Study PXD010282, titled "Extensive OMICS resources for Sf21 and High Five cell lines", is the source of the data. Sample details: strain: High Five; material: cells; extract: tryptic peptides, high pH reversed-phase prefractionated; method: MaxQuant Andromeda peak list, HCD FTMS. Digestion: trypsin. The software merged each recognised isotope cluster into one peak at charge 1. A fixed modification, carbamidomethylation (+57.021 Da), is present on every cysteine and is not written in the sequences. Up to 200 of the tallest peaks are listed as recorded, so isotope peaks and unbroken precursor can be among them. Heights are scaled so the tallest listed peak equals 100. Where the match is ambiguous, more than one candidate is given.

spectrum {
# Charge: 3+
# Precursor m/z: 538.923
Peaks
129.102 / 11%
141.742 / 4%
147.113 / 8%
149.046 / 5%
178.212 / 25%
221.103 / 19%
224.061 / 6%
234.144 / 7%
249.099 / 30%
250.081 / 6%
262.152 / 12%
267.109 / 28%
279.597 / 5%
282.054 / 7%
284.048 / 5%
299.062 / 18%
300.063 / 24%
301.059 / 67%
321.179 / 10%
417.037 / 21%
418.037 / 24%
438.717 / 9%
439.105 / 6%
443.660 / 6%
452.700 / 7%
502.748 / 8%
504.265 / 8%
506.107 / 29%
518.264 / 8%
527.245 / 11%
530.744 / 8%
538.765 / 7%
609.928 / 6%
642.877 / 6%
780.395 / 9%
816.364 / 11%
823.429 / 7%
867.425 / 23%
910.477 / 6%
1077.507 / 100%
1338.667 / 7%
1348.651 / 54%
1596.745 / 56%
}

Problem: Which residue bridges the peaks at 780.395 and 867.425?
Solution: Gap: 87.030 | Match: serine (S) | Residue mass: 87.032

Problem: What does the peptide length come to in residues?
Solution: The peptide is 15 residues long.

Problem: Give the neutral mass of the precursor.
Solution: By the relation M = (m/z − 1.00728) × 3, M is 1613.747 Da.

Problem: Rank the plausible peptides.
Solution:
- EHSSVAHSNMTISSK - almost certain

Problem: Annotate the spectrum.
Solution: y1 at 147.113 | y2 at 234.144 | y3 at 321.179 | y7 at 780.395 | y8 at 867.425 | y9++ at 502.748 | y13 at 1348.651 | b2 at 267.109 | y1-H2O at 129.102 | b2-H2O at 249.099

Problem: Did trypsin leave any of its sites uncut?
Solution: No.